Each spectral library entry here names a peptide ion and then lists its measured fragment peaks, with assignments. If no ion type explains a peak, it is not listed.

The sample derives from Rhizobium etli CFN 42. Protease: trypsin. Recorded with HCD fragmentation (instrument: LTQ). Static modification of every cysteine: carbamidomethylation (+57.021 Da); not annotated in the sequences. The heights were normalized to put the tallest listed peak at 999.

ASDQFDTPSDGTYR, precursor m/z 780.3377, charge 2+
795.37 <999> y7
1011.44 <625> y9
896.41 <421> y8
1158.51 <416> y10
175.12 <408> y1
496.25 <255> y4
244.09 <213> internal DQ
402.16 <136> b4
1140.50 <73> y10-18
274.10 <71> b3
331.13 <69> internal SDQ
993.43 <66> y9-18
159.08 <66> b2
256.09 <64> b3-18
549.23 <36> b5
1269.53 <30> y11-17
391.16 <30> internal DQF
521.24 <27> a5
Posterior probability: 0.99

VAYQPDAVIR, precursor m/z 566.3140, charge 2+
670.39 <999> y6
136.08 <299> immonium Y
292.13 <250> internal YQ
961.51 <176> y8
798.45 <149> y7
458.31 <113> y4
171.11 <98> b2
143.12 <89> a2
175.12 <75> y1
1032.55 <70> y9
781.42 <67> y7-17
390.72 <64> y7-18(2+)
334.18 <56> b3
335.70 <43> y6(2+)
363.17 <36> internal AYQ
207.11 <36> internal AY-28
573.34 <34> y5
288.20 <30> y2
235.11 <27> internal AY
472.75 <22> y8-17(2+)
462.24 <20> b4
387.27 <16> y3
Posterior probability: 0.99